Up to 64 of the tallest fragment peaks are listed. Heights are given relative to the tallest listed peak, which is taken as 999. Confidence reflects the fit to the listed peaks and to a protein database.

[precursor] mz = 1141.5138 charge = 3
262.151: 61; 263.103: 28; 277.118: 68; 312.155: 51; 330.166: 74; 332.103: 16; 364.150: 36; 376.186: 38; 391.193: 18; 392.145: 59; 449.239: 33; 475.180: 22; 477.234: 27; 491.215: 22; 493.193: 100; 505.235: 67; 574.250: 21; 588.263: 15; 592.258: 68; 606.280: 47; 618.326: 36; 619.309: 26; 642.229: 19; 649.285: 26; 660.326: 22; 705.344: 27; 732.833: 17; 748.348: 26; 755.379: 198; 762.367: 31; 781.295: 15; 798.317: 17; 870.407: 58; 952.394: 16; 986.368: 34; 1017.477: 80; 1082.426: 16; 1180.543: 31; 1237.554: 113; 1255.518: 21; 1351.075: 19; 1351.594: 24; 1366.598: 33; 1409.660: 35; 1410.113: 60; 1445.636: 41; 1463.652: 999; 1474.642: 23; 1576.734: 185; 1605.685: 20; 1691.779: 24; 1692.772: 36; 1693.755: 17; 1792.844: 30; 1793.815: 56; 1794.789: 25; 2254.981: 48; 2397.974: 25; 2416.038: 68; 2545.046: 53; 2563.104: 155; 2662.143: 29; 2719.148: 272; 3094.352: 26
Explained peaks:
262.151 → y2
263.103 → internal-DF
277.118 → internal-FE
312.155 → b3-18
330.166 → b3
332.103 → internal-C[Carbamidomethyl]GN
364.150 → internal-TDF
376.186 → internal-FEV
391.193 → y3
392.145 → internal-DFE
449.239 → a4
477.234 → b4
491.215 → internal-DFEV
493.193 → internal-TDFE
505.235 → y4
588.263 → b5-18
606.280 → b5
618.326 → y5
705.344 → b6
755.379 → y6
762.367 → b7
870.407 → y7
1017.477 → y8
1180.543 → y9
1237.554 → y10
1351.075 → y23-17(2+)
1366.598 → y11
1445.636 → y12-18
1463.652 → y12
1576.734 → y13
1691.779 → y14
1692.772 → y14 13C
2254.981 → y19
2397.974 → y20-17
2545.046 → y21-17
Possible peptides:
- ITDFEVGVFC[Carbamidomethyl]GNYQTDIPEGYFDHLNESR (prob. 0.99)
PTMs: carbamidomethylation on C10; Calculated mass: 3421.5197 Da; Error: -0.0 ppm; Intensity explained: 70%; Cleavages seen: 19 of 28; Source protein: Amidophosphoribosyltransferase (SMACR_04380, A0A8S8ZJQ4); Position in protein: 467-495; Protein's organism: Sordaria macrospora; Measured neutral mass: 3421.520 Da; Order not fixed by the main ion series: I1-D3, V8-C10, G11-T15, S28-R29

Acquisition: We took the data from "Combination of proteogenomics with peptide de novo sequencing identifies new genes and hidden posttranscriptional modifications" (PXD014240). Sample organism: Sordaria macrospora. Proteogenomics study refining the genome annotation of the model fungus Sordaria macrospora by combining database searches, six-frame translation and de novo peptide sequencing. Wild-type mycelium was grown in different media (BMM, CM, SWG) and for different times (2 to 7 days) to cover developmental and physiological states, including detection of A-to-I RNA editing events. Experimental condition: strain: R19027 (wild type); genotype: wild type; genome: PRJNA391581; material: mycelium; time: 7 days; medium: BMM liquid medium; method: trypsin digestion, pH 8. The protease here was trypsin.